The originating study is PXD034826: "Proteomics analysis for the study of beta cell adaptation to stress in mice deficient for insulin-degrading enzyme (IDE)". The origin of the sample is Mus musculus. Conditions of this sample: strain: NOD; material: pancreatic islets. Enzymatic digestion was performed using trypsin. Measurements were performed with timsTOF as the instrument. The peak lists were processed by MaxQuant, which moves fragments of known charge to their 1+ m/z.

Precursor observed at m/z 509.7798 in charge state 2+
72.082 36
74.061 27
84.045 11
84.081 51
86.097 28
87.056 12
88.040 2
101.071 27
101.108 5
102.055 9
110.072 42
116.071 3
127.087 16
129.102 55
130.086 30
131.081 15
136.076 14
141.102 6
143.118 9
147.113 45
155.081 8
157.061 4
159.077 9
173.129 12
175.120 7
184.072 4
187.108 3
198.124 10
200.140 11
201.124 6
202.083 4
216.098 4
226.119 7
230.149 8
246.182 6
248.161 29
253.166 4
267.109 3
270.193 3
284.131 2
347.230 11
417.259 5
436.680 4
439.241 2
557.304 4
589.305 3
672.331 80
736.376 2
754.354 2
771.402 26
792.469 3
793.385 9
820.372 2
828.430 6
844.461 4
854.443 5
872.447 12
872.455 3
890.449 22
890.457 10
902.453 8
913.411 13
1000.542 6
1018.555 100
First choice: LRGTEDVTK
ID confidence: firm, 99%
Modified residues: none; Theoretical neutral mass: 1017.5455 Da; Precursor mass error: -0.4 ppm; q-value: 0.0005; Source protein: Solute carrier family 2, facilitated glucose transporter member 2 (Slc2a2, P14246); Protein positions: 262-270; Taxon: Mus musculus; Residues the ladder does not order: L1-R2, G3-E5
Peak annotations: 72.082 imm. V, 74.061 imm. T, 84.045 imm. E-H2O, 84.081 imm. K-NH3, 86.097 imm. L/I, 88.040 imm. D, 101.108 imm. K, 102.055 imm. E, 129.102 y1-H2O, 130.086 y1-NH3, 147.113 y1, 230.149 y2-H2O, 248.161 y2, 253.166 b2-NH3, 270.193 b2, 347.230 y3, 557.304 b5, 672.331 b6, 771.402 b7, 854.443 b8-H2O, 872.447 b8, 1018.555 precursor